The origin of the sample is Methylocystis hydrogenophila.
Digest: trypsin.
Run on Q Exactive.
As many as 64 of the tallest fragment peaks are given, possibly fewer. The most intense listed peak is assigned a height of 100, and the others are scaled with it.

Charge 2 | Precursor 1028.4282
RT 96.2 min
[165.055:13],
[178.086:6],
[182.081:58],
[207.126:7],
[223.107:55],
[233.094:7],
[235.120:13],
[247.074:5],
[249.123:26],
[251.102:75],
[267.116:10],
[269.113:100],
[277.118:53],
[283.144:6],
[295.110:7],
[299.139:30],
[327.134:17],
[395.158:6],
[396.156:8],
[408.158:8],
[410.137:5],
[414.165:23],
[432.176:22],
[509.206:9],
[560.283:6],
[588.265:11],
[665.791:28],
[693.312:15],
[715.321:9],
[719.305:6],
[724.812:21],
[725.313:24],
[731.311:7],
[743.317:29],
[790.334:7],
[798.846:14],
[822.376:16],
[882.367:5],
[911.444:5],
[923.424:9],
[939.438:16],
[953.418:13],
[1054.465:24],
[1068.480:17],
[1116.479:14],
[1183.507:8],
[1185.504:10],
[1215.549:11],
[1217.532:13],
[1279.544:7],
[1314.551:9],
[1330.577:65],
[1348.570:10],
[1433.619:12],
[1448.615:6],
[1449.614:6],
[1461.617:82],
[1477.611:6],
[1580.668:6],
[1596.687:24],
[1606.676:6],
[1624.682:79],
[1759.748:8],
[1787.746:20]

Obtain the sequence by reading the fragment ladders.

The 2+ precursor ion, m/z 1028.4282, has neutral mass 2054.842 Da.

y series, reading in from the C-terminus, initial value water plus a proton (19.018):
y1 182.081: +163.063 = Y
y2 269.113: +87.032 = S
y3 432.176: +163.063 = Y
From the final y ion to the full peptide (MH+): 1623.67 = residues not identified by this step

b series from the N-terminal end, starting value H+ (1.007):
b2 277.118: +276.111 = possibly E + F (order not shown)
b3 408.158: +131.040 = M
b4 509.206: +101.048 = T
b6 743.317: +234.111 = possibly A + Y, or F + S, or H + P (order not shown)
b8 939.438: +196.121 = possibly P + V (order not shown)
b9 1068.480: +129.042 = E
b10 1215.549: +147.069 = F
b11 1330.577: +115.028 = D
b12 1461.617: +131.040 = M
b13 1624.682: +163.065 = Y
b14 1787.746: +163.064 = Y
MH+ minus water minus the last b ion: 250.09 = possibly S + Y (order not shown)

That gives [276.111]MT[234.111][196.121]EFDMYYSY; these steps do not settle the rest.

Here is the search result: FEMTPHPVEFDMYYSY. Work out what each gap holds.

276.111 Da is FE, whose residues add up to 276.111.
234.111 Da is PH, whose residues add up to 234.112.
196.121 Da is PV, whose residues add up to 196.121.
Its calculated mass is 2054.843 Da, and the precursor gives 2054.842.

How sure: 0.99
Assignments: 182.081 (y1) | 269.113 (y2) | 432.176 (y3) | 277.118 (b2) | 408.158 (b3) | 509.206 (b4) | 743.317 (b6) | 939.438 (b8) | 1068.480 (b9) | 1215.549 (b10) | 1330.577 (b11) | 665.791 (b11²⁺) | 1461.617 (b12) | 731.311 (b12²⁺) | 1624.682 (b13) | 1787.746 (b14) | 251.102 (y2-H2O) | 414.165 (y3-H2O) | 725.313 (b6-H2O) | 1606.676 (b13-H2O) | 249.123 (a2) | 715.321 (a6) | 911.444 (a8) | 1433.619 (a12) | 1596.687 (a13) | 1759.748 (a14) | 207.126 (PH-CO internal) | 233.094 (MT internal) | 235.120 (PH internal) | 247.074 (DM internal) | 267.116 (MY-CO internal) | 295.110 (MY internal) | 299.139 (YY-CO internal) | 327.134 (YY internal) | 410.137 (DMY internal) | 560.283 (PHPVE internal) | 588.265 (PVEFD internal) | 719.305 (PVEFDM internal)